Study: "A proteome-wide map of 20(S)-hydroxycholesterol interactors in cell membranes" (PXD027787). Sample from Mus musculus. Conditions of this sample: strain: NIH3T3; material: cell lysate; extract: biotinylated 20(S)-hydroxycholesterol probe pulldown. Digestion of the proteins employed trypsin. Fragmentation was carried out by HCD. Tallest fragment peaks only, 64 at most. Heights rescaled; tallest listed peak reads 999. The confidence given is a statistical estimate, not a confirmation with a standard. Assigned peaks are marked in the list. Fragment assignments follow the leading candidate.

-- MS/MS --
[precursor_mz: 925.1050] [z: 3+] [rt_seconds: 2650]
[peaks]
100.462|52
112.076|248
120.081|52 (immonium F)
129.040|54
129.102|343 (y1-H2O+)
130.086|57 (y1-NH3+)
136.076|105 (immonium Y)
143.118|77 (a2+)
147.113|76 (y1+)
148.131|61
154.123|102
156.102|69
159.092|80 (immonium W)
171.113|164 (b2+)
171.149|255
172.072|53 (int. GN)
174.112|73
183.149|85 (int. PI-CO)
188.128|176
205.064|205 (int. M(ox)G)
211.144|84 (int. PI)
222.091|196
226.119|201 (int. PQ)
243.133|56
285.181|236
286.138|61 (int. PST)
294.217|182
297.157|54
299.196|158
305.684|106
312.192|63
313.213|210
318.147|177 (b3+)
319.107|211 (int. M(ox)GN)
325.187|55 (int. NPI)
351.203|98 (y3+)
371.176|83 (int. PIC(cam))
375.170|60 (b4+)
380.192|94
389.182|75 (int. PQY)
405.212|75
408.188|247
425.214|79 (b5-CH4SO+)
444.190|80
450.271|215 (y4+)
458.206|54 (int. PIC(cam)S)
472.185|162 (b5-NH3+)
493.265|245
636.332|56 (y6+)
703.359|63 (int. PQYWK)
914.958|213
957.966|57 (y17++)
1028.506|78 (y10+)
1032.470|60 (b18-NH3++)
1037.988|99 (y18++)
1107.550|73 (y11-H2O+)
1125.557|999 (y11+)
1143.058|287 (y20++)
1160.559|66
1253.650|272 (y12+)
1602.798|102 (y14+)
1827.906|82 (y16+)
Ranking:
#1 GLM(ox)GNPIC(cam)SPQYWKPSTFGGEVGFK [very strong, 99%]
Mods: oxidation on M3 and carbamidomethylation on C8
Precursor mass error: -3.9 ppm
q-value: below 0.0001
Organism: Mus musculus
Order not shown by the fragments: G1-L2, P6-I7, P10-Q11, Y12-W13, S16-G19, G20-E21, G23-F24